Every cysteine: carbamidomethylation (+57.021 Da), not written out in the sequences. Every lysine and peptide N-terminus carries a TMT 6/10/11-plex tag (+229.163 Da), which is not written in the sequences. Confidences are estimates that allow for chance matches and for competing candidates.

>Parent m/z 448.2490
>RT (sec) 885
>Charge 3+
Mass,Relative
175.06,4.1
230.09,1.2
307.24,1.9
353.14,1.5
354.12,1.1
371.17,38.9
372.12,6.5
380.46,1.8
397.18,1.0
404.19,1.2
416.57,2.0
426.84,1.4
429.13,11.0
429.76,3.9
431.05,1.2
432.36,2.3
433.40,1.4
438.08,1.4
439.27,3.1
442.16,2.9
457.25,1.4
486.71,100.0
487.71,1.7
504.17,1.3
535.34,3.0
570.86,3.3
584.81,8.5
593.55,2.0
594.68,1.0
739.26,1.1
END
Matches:
1. NIREDDPVR: 99%
Mods: only the fixed ones
Molecular formula: C53[13C]4H96N17[15N]O19
Calculated mass: 1341.7204 Da
Precursor mass error: +3.6 ppm
Bonds covered: 3 of 8
Organism: Homo sapiens
Neutral mass: 1341.725 Da
Explained peaks: {"175.06": "y1", "371.17": "y3", "486.71": "b6++", "535.34": "b7++", "584.81": "b8++", "439.27": "b2-H2O", "429.13": "b5++ or a2", "442.16": "parent-H2O+++", "372.12": "y3 isotope"}

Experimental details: The analysed material came from Homo sapiens. The sample: material: cultured cells (cell lysate); medium: RPMI with 10% FBS. The peptides result from digestion with trypsin. Precursors were fragmented using CID; instrument: Orbitrap Fusion Lumos. MS2 resolution: low (0.5 m/z tolerance).